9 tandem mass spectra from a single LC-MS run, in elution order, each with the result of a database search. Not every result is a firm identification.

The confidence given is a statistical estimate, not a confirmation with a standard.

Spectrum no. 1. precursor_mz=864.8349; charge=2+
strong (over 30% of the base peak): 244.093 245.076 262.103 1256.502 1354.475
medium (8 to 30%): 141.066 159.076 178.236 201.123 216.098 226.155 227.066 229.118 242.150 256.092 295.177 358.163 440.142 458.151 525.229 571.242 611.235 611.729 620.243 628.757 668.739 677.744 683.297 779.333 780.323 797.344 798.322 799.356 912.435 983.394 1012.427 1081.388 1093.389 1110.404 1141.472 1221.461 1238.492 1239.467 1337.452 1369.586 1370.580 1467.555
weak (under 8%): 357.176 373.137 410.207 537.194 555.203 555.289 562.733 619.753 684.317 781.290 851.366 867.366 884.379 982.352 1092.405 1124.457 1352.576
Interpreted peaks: y2 +QD = 262.103; b2 +GT = 159.076; b7 = 781.290; b9 +NS = 982.352; b10 +Q = 1110.404; b11 +E = 1239.467; b12 +D = 1354.475; b12 2+ = 677.744; b13 +L = 1467.555; b14 2+ +Q = 798.322; y2-H2O = 244.093; y2-NH3 = 245.076; y3-H2O = 357.176; y3-NH3 = 358.163; b2-H2O = 141.066; b3-H2O = 256.092; b5-H3PO4 = 458.151; b6-H3PO4 = 555.203; b7-H3PO4 = 683.297; b8-H3PO4 = 797.344; b9-H3PO4 = 884.379; b10-H3PO4 = 1012.427; b10-H2O = 1092.405; b10-NH3 = 1093.389; b11-H3PO4 = 1141.472; b11-H2O = 1221.461; b11-H3PO4 2+ = 571.242; b11-H2O 2+ = 611.235; b12-H3PO4 = 1256.502; b12-NH3 = 1337.452; b12-H3PO4 2+ = 628.757; b12-H2O 2+ = 668.739; b13-H3PO4 = 1369.586; internal-DL-CO = 201.123; internal-SQ = 216.098; internal-PK = 226.155; internal-DL = 229.118; internal-LQ = 242.150; internal-QED = 373.137; internal-PKNSQ = 555.289; b13-H3PO4 isotope = 1370.580
Proposed sequence: GTDDS[+79.9663]PKNSQEDLQD
Probability: 98%
Mass error: +1.7 ppm

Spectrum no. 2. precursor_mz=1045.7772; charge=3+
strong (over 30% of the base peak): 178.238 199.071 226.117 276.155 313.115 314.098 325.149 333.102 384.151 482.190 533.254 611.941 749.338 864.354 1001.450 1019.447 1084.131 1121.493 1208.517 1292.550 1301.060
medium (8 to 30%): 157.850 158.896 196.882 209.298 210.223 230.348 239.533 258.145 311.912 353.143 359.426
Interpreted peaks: y2 +EK = 276.155; y4 +QE = 533.254; y6 +TD = 749.338; y7 +D = 864.354; y9 +KE = 1121.493; y10 +S = 1208.517; y17 2+ = 1019.447; y2-H2O = 258.145; b2-NH3 = 199.071; b3-NH3 = 313.115; b4-NH3 = 384.151; b23-H2O 2+ = 1292.550
Proposed sequence: QSNASS[+79.9663]DVEVEEKETNVSKEDTDQEEK with an M+1 precursor
Probability: 40%
Also possible: QSNAS[+79.9663]SDVEVEEKETNVSKEDTDQEEK with an M+1 precursor, probability 35%; Q[+0.9840]S[+79.9663]NASSDVEVEEKETNVSKEDTDQEEK, probability 5%; another sequence or form, probability 20%

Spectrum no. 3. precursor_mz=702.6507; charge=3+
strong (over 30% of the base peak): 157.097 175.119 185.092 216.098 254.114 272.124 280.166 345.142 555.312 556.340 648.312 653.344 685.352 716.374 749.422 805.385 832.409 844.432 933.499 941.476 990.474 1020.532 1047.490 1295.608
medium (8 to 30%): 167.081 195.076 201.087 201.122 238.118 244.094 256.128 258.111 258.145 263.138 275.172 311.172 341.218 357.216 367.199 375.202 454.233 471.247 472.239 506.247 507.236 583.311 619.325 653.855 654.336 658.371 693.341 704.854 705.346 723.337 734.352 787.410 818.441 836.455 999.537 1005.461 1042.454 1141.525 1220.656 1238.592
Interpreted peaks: y3 +GAK = 275.172; y6 +PAL = 556.340; y7 +C[+57.0215] = 716.374; y8 +A = 787.410; y9 +G = 844.432; y10 +P = 941.476; y10 2+ = 471.247; b3 +SGA = 216.098; b4 +E = 345.142; y2-NH3 = 201.122; y3-NH3 = 258.145; y15-H3PO4 = 1238.592; y16-H3PO4 = 1295.608; y16-H3PO4 2+ = 648.312; y17-H3PO4 2+ = 704.854; y20-H3PO4 2+ = 832.409; internal-PSA-H2O = 238.118; internal-PSA = 256.128
Proposed sequence: SGAEPSALGGGGGS[+79.9663]PGAC[+57.0215]PALGAK
Probability: 90%
Mass error: +2.6 ppm
Source protein: Reticulon-3 (Rtn3, Q9ES97)
Protein positions: 18-41

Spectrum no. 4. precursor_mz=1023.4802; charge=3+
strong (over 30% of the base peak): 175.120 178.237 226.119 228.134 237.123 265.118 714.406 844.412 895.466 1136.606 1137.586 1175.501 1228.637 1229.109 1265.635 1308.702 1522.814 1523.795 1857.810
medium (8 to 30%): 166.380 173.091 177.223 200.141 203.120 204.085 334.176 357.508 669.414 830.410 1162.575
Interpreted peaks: y1 +R = 175.120; y8 = 895.466; y10 +LQ = 1136.606; y11 +E = 1265.635; y14 +GTV = 1522.814; y15 2+ +H = 830.410; b2 +TY = 265.118; y22-NH3 2+ = 1228.637; a2 = 237.123
Proposed sequence: TYYS[+79.9663]PVYRSPNHGTVELQGSQTALYR with an M+1 precursor
Probability: 50%
Also possible: TYYSPVYRS[+79.9663]PNHGTVELQGSQTALYR with an M+1 precursor, probability 20%; TYY[+79.9663]SPVYRSPNHGTVELQGSQTALYR with an M+1 precursor, probability 5%; another sequence or form, probability 25%
Positional isomers that this scan does not fully resolve.

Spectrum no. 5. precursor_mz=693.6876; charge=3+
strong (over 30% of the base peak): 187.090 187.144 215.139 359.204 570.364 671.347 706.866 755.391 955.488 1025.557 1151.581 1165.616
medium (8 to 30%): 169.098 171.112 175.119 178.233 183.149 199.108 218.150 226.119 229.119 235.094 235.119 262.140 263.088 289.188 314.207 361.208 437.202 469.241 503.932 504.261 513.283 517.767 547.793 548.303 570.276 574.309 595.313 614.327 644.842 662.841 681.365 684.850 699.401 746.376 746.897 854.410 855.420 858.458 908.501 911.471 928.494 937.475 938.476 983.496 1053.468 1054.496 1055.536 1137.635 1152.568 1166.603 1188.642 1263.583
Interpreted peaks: y2 +AK = 218.150; y3 +A = 289.188; y6 +PLA = 570.364; y7 +E = 699.401; y9 +TQ = 928.494; y10 +P = 1025.557; y10 2+ = 513.283; b2 +TL = 215.139; b3 +V = 314.207; b10 = 1053.468; y9-NH3 = 911.471; y11-H3PO4 2+ = 547.793; a2 = 187.144
Proposed sequence: TLVLSSSPTS[+79.9663]PTQEPLAAAK with an M+1 precursor
Probability: 60%
Also possible: TLVLSSS[+79.9663]PTSPTQEPLAAAK with an M+1 precursor, probability 10%; another sequence or form, probability 30%
Positional isomers that this scan does not fully resolve.

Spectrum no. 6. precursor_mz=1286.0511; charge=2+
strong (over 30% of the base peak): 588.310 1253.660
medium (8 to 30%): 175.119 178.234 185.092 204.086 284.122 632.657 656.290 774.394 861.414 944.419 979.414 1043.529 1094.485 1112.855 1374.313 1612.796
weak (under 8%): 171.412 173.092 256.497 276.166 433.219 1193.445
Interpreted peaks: y1 +R = 175.119; y2 +T = 276.166; y5 +PTN = 588.310; y6 +W = 774.394; y7 +S = 861.414; b2 +AT = 173.092; y9-H3PO4 = 1043.529; y11-H3PO4 = 1253.660; b3-H2O = 284.122
Proposed sequence: ATETAEEEDDQPLS[+79.9663]LSWPTNTR with an M+1 precursor
Probability: 85%
Also possible: another sequence or form, probability 15%
Source protein: Sodium/potassium/calcium exchanger 2 (Slc24a2, Q8BUN9)
Protein positions: 452-473

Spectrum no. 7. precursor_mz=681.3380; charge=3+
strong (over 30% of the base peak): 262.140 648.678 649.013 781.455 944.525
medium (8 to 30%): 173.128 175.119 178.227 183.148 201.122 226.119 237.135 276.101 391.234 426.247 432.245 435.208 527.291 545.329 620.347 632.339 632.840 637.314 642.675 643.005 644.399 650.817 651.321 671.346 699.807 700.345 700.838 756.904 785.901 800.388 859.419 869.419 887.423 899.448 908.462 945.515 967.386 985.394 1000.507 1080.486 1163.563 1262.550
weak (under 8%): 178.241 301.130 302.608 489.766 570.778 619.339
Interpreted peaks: y2 +DK = 262.140; y4 +GL = 432.245; y5 +L = 545.329; y6 +V = 644.399; y7 +H = 781.455; y7 2+ = 391.234; y8 +Y = 944.525; b9 = 985.394; b12 2+ +LYH = 699.807; b4-H3PO4 = 426.247; b5-H3PO4 = 527.291; b7-H3PO4 = 671.346; b8-H3PO4 = 800.388; b9-H3PO4 = 887.423; b9-H2O = 967.386; b10-H3PO4 = 1000.507; b10-H2O = 1080.486; b11-H3PO4 = 1163.563; b12-H3PO4 2+ = 650.817; b13-H3PO4 2+ = 700.345; b14-H3PO4 2+ = 756.904; b17-H3PO4 2+ = 899.448; precursor-H3PO4 3+ = 648.678; internal-SL-CO = 173.128; internal-SL = 201.122; internal-HV = 237.135; internal-YH = 301.130; precursor-H3PO4 3+ isotope = 649.013; b12-H3PO4 2+ isotope = 651.321
Proposed sequence: RSLS[+79.9663]TSGESLYHVLGLDK
Probability: 45%
Also possible: RS[+79.9663]LSTSGESLYHVLGLDK, probability 25%; RSLST[+79.9663]SGESLYHVLGLDK, probability 15%; RSLSTS[+79.9663]GESLYHVLGLDK, probability 15%
Positional isomers that this scan does not fully resolve.
Source protein: DnaJ homolog subfamily C member 5 (Dnajc5, P60904)
Protein positions: 7-24

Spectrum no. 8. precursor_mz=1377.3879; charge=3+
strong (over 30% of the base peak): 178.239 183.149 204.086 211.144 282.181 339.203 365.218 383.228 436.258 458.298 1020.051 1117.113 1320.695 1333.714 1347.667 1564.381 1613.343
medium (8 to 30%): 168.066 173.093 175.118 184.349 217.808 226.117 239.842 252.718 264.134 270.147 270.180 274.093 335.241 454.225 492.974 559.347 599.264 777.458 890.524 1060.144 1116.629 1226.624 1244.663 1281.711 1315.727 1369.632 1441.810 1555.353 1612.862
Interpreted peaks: y4 = 458.298; y5 +T = 559.347; y7 +FA = 777.458; y8 +L = 890.524; y13 = 1441.810; y18 2+ = 1020.051; y20 2+ +PP = 1117.113; b2 +TA = 173.093; b3 +P = 270.147; b4 +L = 383.228; y11-NH3 = 1226.624; b4-H2O = 365.218; b5-H2O = 436.258; internal-APL = 282.181; internal-PLQ = 339.203
Proposed sequence: TAPLAPLQNGPS[+79.9663]LASKPSSPPPPQQFVVQ[+0.9840]HSLFATPITK
Probability: 70%
Also possible: TAPLAPLQNGPS[+79.9663]LASKPSSPPPPQ[+0.9840]QFVVQHSLFATPITK, probability 5%; TAPLAPLQNGPS[+79.9663]LASKPSSPPPPQQ[+0.9840]FVVQHSLFATPITK, probability 5%; another sequence or form, probability 20%

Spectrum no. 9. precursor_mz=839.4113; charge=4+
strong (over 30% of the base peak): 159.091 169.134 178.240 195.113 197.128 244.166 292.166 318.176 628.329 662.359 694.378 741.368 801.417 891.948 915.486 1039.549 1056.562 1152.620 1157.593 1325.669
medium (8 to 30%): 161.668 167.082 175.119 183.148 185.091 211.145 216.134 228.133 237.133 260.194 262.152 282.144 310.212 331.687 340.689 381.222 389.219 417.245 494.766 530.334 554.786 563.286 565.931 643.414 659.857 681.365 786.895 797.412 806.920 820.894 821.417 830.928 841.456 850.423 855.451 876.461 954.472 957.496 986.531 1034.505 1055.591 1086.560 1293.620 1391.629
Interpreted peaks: y1 +R = 175.119; y2 +S = 262.152; y6 = 694.378; y7 +F = 841.456; y9 +PT = 1039.549; b2 +HV = 237.133; b6 = 563.286; b7 +V = 662.359; b7 2+ = 331.687; b8 2+ +V = 381.222; y10-H2O 2+ = 554.786; y14-NH3 2+ = 741.368; b11-H3PO4 2+ = 494.766; b25-H3PO4 2+ = 1157.593; internal-PVL = 310.212
Proposed sequence: HVPASAVVS[+79.9663]SAMNSAPVLGTSPSSPTFTFALSR with an M+1 precursor
Probability: 45%
Also possible: HVPASAVVSS[+79.9663]AMNSAPVLGTSPSSPTFTFALSR with an M+1 precursor, probability 25%; HVPASAVVS[+79.9663]SAMN[+0.9840]SAPVLGTSPSSPTFTFALSR, probability 15%; another sequence or form, probability 15%
Source protein: Rho GTPase-activating protein 23 (Arhgap23, Q69ZH9)
Protein positions: 559-591

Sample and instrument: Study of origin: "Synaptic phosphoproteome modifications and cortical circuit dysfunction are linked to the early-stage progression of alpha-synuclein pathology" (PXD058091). The origin of the sample is Mus musculus. Recorded for this sample: strain: C57; material: sensorimotor cortex homogenate; treatment: alpha-synuclein preformed fibrils; time: 3 months post-injection; extract: phosphopeptide enrichment (PolyMAC). The sample was digested using trypsin. Fragmentation: HCD; instrument: Orbitrap Fusion Lumos.